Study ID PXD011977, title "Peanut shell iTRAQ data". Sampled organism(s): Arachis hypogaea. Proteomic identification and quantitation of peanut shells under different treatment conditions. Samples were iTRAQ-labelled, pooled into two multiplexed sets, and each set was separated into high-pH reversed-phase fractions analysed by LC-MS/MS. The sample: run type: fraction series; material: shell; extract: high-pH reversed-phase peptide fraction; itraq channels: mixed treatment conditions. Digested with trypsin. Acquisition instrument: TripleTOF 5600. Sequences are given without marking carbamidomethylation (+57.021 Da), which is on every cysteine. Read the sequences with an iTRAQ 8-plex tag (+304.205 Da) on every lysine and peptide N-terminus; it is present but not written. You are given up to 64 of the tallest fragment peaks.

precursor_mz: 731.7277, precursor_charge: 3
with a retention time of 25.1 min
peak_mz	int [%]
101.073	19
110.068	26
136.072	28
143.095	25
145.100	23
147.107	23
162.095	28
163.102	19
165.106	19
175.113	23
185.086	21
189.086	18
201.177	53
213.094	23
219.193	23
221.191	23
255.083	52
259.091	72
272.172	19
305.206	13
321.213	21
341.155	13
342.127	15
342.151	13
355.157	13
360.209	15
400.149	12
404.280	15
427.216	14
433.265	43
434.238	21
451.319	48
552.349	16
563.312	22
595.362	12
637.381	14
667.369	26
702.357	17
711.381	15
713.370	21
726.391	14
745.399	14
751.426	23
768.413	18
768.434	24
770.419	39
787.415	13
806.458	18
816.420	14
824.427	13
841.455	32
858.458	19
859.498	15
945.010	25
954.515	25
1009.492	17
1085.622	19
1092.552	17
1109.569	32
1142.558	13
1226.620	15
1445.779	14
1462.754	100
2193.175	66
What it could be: {"QFSTPEDLLAGTSNRPR": 0.90}
PTMs: only the fixed ones | Elemental formula: C87[13C]7H153N28[15N]O31 | Monoisotopic mass: 2192.1492 Da | Species: Arachis hypogaea | Residues the ladder does not order: F2-S3, P5-L9, G11-R15, P16-R17
Ion assignments: 433.265 -> b1, 667.369 -> b3, 954.515 -> y9-NH3, 563.312 -> b2-NH3, 713.370 -> y13++, 272.172 -> y2, 858.458 -> y8, 768.413 -> b4, 552.349 -> a2, 1445.779 -> b11-H2O, 787.415 -> y7